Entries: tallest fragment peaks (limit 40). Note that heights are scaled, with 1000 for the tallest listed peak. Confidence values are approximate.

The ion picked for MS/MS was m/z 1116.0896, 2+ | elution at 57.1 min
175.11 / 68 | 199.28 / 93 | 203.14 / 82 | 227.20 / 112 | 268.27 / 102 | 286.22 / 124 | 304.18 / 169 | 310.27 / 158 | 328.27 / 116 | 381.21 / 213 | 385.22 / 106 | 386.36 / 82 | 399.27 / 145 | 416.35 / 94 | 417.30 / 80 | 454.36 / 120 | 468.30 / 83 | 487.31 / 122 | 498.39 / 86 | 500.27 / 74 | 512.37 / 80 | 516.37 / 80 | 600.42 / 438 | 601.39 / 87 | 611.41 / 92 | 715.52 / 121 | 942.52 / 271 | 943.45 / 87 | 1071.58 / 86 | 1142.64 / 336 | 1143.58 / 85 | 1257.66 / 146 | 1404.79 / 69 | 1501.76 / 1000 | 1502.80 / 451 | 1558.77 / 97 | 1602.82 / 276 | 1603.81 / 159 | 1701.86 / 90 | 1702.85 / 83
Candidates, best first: {"LLTAMVTPFDAEGAVDLALAGR": "firm, 99%"}
PTMs: none; Matched intensity: 80%; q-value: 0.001; Neutral mass: 2230.165 Da; Residues the ladder does not order: A11-E12, G13-V15, L19-G21
Peak assignments:
mz,ion
1501.76,y15
1502.80,y15 M+1
600.42,y6
1142.64,y12
1602.82,y16
942.52,y10
381.21,b4-H2O
1603.81,y16 M+1
310.27,b3-H2O
1257.66,y13
399.27,b4
286.22,y3-NH3
487.31,y5
715.52,y7
328.27,b3
227.20,b2
416.35,y4
199.28,a2
611.41,b6-H2O
1701.86,y17
943.45,y10 M+1
1071.58,y11 or b10-H2O
1143.58,y12 M+1
1702.85,y17 M+1
512.37,b5-H2O
1404.79,y14
175.11,y1

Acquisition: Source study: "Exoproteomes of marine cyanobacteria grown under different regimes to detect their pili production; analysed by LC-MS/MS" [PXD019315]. Sample source (organism): Synechococcus sp. The sample: strain: WH7803; genotype: wild type; medium: ASW medium. The proteins were cleaved with trypsin. Acquired on Orbitrap Fusion with HCD. MS2 resolution: low (0.5 m/z tolerance).